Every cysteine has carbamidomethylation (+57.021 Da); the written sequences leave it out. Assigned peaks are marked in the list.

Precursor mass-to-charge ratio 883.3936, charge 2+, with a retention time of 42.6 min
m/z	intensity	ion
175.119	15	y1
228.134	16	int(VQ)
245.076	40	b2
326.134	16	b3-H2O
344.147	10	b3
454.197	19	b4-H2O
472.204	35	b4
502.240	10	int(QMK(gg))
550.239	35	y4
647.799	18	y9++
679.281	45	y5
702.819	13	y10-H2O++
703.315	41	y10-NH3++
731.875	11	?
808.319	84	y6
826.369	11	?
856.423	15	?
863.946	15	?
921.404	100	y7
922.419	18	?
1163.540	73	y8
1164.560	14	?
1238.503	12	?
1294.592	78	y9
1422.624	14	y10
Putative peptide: EDVQMK(gg)LEECSQR (prob. 99%)
Formula: C69H116N22O28S2
Calculated monoisotopic mass: 1764.7771 Da
Precursor mass error: -2.5 ppm
Share of listed intensity explained: 87%
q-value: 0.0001
From protein: Proto-oncogene vav (Vav1, P27870)
Species: Mus musculus

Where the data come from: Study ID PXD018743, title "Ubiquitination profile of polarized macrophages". Sampled organism(s): Mus musculus. Digestion: trypsin. Instrument: Q Exactive; fragmentation: HCD.